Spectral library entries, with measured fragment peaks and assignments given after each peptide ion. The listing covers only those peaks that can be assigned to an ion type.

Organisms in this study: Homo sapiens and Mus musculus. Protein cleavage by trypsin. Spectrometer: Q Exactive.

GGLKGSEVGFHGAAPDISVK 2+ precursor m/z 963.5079
• 147.112 / 37 [y1]
• 246.181 / 20 [y2]
• 333.212 / 76 [y3]
• 413.250 / 20 [b5]
• 446.296 / 90 [y4]
• 629.326 / 30 [b7]
• 658.376 / 93 [y6]
• 728.390 / 34 [b8]
• 729.408 / 52 [y7]
• 740.861 / 27 [b16++]
• 831.913 / 34 [b18-H2O++]
• 840.918 / 29 [b18++]
• 849.946 / 29 [y17++]
• 857.472 / 59 [y9]
• 881.445 / 15 [b19-H2O++]
• 881.940 / 26 [b19-NH3++]
• 932.481 / 22 [b10]
• 954.496 / 35 [p-H2O++]
• 955.005 / 59 [p-H2O++ isotope]
• 994.533 / 52 [y10]
• 1069.536 / 36 [b11]
• 1197.606 / 26 [b13]
• 1198.615 / 100 [y12]
• 1268.639 / 71 [b14]
• 1297.692 / 36 [y13]
• 1480.718 / 34 [b16]
• 1481.721 / 42 [b16 isotope]
• 1570.784 / 42 [y16]
• 1571.786 / 52 [y16 isotope]
Probability correct: 99%

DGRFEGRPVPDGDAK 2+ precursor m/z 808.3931
• 129.102 / 13 [y1-H2O]
• 147.112 / 6 [y1]
• 218.150 / 9 [y2]
• 390.197 / 18 [y4]
• 556.285 / 18 [b10++]
• 602.278 / 8 [y6]
• 605.268 / 20 [b5]
• 613.800 / 100 [b11++]
• 642.311 / 8 [b12++]
• 642.811 / 9 [b12++ isotope]
• 699.823 / 88 [b13++]
• 741.877 / 6 [y14-H2O++]
• 742.371 / 6 [y14-NH3++]
• 742.870 / 9 [y14-NH3++ isotope]
• 750.882 / 80 [y14++]
• 798.398 / 9 [y8]
• 799.390 / 57 [p-H2O++]
• 799.890 / 99 [p-H2O++ isotope]
• 818.391 / 6 [b7]
• 1011.519 / 15 [y10]
Probability correct: 99%

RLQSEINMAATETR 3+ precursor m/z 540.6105
• 175.119 / 45 [y1]
• 189.087 / 14 [internal SE-CO]
• 199.071 / 24 [internal SE-H2O]
• 217.082 / 24 [internal SE]
• 228.134 / 16 [internal IN]
• 276.167 / 32 [y2]
• 398.251 / 15 [b3]
• 405.209 / 13 [y3]
• 506.257 / 42 [y4]
• 577.294 / 100 [y5]
• 614.325 / 75 [b5]
• 648.331 / 76 [y6]
• 727.412 / 29 [b6]
• 779.370 / 21 [y7]
• 841.453 / 90 [b7]
• 893.416 / 17 [y8]
• 972.493 / 12 [b8]
Probability correct: 99%

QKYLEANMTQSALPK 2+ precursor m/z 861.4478
• 129.102 / 49 [y1-H2O]
• 136.076 / 8 [imm(Y)]
• 147.112 / 13 [y1]
• 226.155 / 13 [y2-H2O]
• 239.149 / 36 [b2-H2O]
• 240.134 / 37 [b2-NH3]
• 244.165 / 100 [y2]
• 257.160 / 7 [b2]
• 357.250 / 8 [y3]
• 403.198 / 10 [b3-NH3]
• 420.224 / 24 [b3]
• 515.313 / 8 [y5]
• 516.281 / 9 [b4-NH3]
• 645.326 / 9 [b5-NH3]
• 715.386 / 9 [b6-H2O]
• 744.428 / 8 [y7]
• 852.443 / 40 [p-H2O++]
• 852.938 / 62 [p-NH3++]
• 875.463 / 8 [y8]
• 989.516 / 17 [y9]
• 1060.545 / 30 [y10]
• 1189.582 / 28 [y11]
• 1302.675 / 20 [y12]
• 1460.724 / 12 [b13-H2O]
• 1465.735 / 26 [y13]
• 1478.745 / 8 [b13]
Probability correct: 99%

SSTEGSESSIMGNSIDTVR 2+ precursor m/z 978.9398
• 175.119 / 33 [y1]
• 213.087 / 8 [internal TE-H2O]
• 231.097 / 10 [internal TE]
• 258.108 / 20 [b3-H2O]
• 274.187 / 9 [y2]
• 288.118 / 7 [internal TEG]
• 375.235 / 29 [y3]
• 387.150 / 8 [b4-H2O]
• 405.161 / 7 [b4]
• 444.171 / 7 [b5-H2O]
• 490.261 / 22 [y4]
• 531.205 / 9 [b6-H2O]
• 660.242 / 13 [b7-H2O]
• 678.257 / 9 [b7]
• 690.379 / 22 [y6]
• 804.424 / 11 [y7]
• 834.313 / 7 [b9-H2O]
• 861.442 / 79 [y8]
• 992.481 / 100 [y9]
• 1105.562 / 35 [y10]
• 1192.599 / 39 [y11]
• 1279.630 / 53 [y12]
• 1408.676 / 26 [y13]
• 1495.703 / 15 [y14]
• 1552.729 / 26 [y15]
Probability correct: 90%